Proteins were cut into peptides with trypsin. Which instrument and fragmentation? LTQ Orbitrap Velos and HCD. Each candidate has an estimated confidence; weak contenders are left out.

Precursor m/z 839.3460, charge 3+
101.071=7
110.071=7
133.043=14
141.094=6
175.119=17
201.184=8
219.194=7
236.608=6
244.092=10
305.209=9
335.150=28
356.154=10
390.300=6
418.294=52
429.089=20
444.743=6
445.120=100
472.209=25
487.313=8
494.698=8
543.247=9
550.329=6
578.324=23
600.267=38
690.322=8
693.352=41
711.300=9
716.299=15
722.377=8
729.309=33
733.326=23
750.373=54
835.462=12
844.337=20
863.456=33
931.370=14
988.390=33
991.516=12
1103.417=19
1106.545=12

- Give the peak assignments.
  y1 (175.119), y2 (335.150), y3 (472.209), y3^2 (236.608), y4 (543.247), y5 (600.267), y6 (729.309), y7 (844.337), y8 (931.370), y9 (988.390), y9^2 (494.698), y10 (1103.417), b1 (418.294), b2 (578.324), b3 (693.352), b4 (750.373), b5 (863.456), b6 (991.516), b7 (1106.545), y6-H2O (711.300), y6-H2O^2 (356.154), a1 (390.300), a2 (550.329), a4 (722.377), a5 (835.462), QD internal (244.092), Q immonium (101.071), H immonium (110.071), C(cam) immonium (133.043), intact tag (305.209)

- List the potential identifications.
  [+304.2054]-LC[+57.0215]N[+0.9840]GIQDC[+57.0215]M[+15.9949]DGSDEGAHC[+57.0215]R (99%)

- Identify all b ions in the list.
  b1, b2, b3, b4, b5, b6 and b7.